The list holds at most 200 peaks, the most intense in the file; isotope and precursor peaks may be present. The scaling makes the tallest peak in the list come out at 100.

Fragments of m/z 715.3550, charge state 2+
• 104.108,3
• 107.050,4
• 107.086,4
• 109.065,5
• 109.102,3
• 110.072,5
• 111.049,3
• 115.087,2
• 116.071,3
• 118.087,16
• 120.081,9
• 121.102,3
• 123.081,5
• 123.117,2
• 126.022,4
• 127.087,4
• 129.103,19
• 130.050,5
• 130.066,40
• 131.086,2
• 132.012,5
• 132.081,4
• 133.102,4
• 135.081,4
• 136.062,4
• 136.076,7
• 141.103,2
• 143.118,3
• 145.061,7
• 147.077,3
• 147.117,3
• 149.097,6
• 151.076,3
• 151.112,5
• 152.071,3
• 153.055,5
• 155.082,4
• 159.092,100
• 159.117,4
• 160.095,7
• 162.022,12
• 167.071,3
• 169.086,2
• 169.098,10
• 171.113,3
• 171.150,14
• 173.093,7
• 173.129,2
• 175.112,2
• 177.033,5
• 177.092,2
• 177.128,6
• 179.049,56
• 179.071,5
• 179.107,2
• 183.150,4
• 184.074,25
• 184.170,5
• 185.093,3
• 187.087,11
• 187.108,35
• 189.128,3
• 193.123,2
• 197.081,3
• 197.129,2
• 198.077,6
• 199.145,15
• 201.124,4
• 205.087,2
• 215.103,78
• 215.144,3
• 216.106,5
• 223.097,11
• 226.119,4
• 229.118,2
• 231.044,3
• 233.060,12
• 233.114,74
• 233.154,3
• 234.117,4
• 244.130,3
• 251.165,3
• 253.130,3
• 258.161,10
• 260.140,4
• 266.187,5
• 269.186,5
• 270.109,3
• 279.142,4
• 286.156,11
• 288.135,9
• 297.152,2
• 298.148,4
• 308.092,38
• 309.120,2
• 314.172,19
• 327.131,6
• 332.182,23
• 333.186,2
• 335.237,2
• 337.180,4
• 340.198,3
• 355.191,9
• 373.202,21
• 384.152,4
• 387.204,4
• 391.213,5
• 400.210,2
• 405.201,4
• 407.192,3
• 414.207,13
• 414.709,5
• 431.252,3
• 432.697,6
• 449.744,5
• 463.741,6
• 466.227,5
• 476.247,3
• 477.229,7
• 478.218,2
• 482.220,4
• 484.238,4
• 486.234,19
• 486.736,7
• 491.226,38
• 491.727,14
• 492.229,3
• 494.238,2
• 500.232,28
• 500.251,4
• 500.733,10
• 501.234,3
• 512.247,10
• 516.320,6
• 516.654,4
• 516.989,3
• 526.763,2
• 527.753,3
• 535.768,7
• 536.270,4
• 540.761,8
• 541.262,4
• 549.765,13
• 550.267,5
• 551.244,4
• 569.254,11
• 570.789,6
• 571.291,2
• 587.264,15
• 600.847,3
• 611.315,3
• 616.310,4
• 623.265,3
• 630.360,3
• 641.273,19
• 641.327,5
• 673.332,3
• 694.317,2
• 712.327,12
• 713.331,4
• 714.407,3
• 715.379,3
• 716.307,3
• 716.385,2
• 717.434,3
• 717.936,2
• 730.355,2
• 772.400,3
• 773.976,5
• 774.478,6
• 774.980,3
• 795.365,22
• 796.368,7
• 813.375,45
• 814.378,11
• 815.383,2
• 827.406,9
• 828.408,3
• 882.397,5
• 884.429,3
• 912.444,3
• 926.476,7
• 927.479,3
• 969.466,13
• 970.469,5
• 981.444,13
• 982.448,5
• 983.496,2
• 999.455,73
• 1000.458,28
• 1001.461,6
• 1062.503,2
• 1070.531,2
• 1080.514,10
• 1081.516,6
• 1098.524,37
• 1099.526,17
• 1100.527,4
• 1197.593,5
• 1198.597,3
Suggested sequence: DGPGGKEATWVVDV
Confidence in the match: firm
Theoretical neutral mass: 1428.6885 Da
Share of listed intensity explained: 52%
Backbone bonds with an ion: 10 of 13
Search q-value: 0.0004
From protein: Sterol carrier protein 2 (Scp2, P32020)
Taxon: Mus musculus
Observed mass: 1428.695 Da
Identified fragments:
ion	m/z
y1	118.09
y2	233.11
y3	332.18
y4	431.25
b3	270.11
b4	327.13
b5	384.15
b6	512.25
b8	712.33
b9	813.38
b9²⁺	407.19
b10	999.46
b10²⁺	500.23
b11	1098.52
b11²⁺	549.77
b12	1197.59
y2-H2O	215.10
y3-H2O	314.17
b4-H2O	309.12
b6-H2O	494.24
b8-H2O	694.32
b9-H2O	795.37
b10-H2O	981.44
b10-H2O²⁺	491.23
b11-H2O	1080.51
b11-H2O²⁺	540.76
a2	145.06
a11	1070.53
int(GP-CO)	127.09
int(GP)	155.08
int(VV-CO)	171.15
int(AT)	173.09
int(VV)	199.15
int(WV-CO)	258.16
int(TW-CO)	260.14
int(WV)	286.16
int(TW)	288.14
int(PGGK)	340.20
int(TWV)	387.20
int(WVVD)	500.25
immonium W	159.09
immonium W isotope	160.10
y2-H2O isotope	216.11
y2 isotope	234.12
y3 isotope	333.19
b10-H2O²⁺ isotope	491.73
b10-H2O²⁺ 2nd isotope	492.23
b10²⁺ isotope	500.73
b10²⁺ 2nd isotope	501.23
b11-H2O²⁺ isotope	541.26
b11²⁺ isotope	550.27
b8 isotope	713.33
b9-H2O isotope	796.37
b9 isotope	814.38
b9 2nd isotope	815.38
b10-H2O isotope	982.45
b10 isotope	1000.46
b10 2nd isotope	1001.46
b11-H2O isotope	1081.52
b11 isotope	1099.53
b11 2nd isotope	1100.53
b12 isotope	1198.60

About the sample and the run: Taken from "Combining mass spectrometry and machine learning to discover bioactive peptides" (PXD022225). Organism: Mus musculus. The workflow contained no protease digestion step. Fragmented using HCD.